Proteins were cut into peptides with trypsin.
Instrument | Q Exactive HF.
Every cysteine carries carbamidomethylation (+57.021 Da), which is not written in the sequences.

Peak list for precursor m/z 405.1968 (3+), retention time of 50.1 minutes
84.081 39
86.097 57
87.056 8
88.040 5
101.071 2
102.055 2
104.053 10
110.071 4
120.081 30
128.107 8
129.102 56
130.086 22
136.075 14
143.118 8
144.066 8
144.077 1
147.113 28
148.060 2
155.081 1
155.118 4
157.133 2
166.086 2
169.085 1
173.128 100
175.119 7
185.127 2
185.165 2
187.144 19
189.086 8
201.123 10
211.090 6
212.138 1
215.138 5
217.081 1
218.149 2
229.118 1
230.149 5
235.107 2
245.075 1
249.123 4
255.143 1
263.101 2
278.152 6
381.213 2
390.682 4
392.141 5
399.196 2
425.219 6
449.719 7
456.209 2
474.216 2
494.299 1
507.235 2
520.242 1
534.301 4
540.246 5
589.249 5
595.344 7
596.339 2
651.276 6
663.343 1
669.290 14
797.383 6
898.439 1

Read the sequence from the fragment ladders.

With m/z 405.1968 and charge 3+, the precursor has a neutral mass of 1212.569 Da.

With water plus a proton (19.018) as the starting point, the y ladder from the C-terminus reads:
y1 147.113: +128.095 = K
y2 278.152: +131.039 = M
y3 425.219: +147.067 = F
y4 540.246: +115.027 = D
y5 669.290: +129.044 = E
y6 797.383: +128.093 = K
y7 898.439: +101.056 = T
Remainder from the last y ion to MH+: 315.14 = possibly E + W

Putting the steps together: {315.14}TKEDFMK. This is not a full sequence.

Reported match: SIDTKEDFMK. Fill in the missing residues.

SID weighs 315.143, for the gap of 315.14.
The peptide's calculated mass is 1212.570 Da.

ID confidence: high
What each peak is: 84.081 is immonium K-NH3, 86.097 is immonium L/I, 88.040 is immonium D, 102.055 is immonium E, 104.053 is immonium M, 120.081 is immonium F, 129.102 is y1-H2O, 130.086 is y1-NH3, 147.113 is y1, 173.128 is a2, 189.086 is internal DT-CO, 201.123 is b2, 212.138 is internal TK-H2O, 217.081 is internal DT, 229.118 is internal ID, 230.149 is internal TK, 235.107 is internal DF-CO, 245.075 is internal ED, 263.101 is internal DF, 278.152 is y2, 390.682 is y6-NH3++, 399.196 is y6++, 425.219 is y3, 449.719 is y7++, 474.216 is internal DTKE, 507.235 is y8++, 520.242 is internal KEDF, 540.246 is y4, 651.276 is y5-H2O, 669.290 is y5, 797.383 is y6, 898.439 is y7